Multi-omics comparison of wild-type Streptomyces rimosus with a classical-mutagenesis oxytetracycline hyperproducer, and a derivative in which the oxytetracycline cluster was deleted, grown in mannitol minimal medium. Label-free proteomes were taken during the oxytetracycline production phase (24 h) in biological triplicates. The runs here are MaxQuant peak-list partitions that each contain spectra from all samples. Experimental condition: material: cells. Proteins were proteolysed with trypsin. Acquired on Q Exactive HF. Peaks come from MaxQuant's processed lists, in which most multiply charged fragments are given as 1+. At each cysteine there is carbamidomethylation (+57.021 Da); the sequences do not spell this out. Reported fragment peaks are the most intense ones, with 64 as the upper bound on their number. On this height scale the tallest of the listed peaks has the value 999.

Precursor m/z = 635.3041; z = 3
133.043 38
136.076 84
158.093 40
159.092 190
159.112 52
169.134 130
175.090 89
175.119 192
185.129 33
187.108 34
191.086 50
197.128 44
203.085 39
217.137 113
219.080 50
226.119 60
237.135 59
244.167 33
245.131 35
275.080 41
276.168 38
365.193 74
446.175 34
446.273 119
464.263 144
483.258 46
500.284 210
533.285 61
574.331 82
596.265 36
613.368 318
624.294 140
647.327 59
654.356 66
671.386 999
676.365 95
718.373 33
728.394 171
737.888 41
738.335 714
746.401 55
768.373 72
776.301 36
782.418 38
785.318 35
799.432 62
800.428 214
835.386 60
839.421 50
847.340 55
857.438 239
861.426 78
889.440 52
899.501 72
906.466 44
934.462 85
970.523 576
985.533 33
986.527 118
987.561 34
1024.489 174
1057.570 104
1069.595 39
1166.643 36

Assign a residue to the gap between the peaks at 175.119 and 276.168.
That is a gap of 101.049, so it matches threonine (T) (residue mass 101.048).

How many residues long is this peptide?
Its length is 18 residues.

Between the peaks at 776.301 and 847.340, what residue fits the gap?
A gap of 71.039 fits alanine (A), residue mass 71.037.

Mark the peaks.
y1-NH3 (158.09), imm. W (159.09), a2 (175.09), y1 (175.12), b2 (203.09), y2 (276.17), y4 (446.27), y5 (574.33), y6-NH3 (654.36), y6 (671.39), b7 (776.30), y7-H2O (782.42), y7 (800.43), b8 (847.34), y8 (899.50), y9 (986.53), y10 (1057.57)

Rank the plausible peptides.
  AMWGSDQAASVEPQGLTR 0.99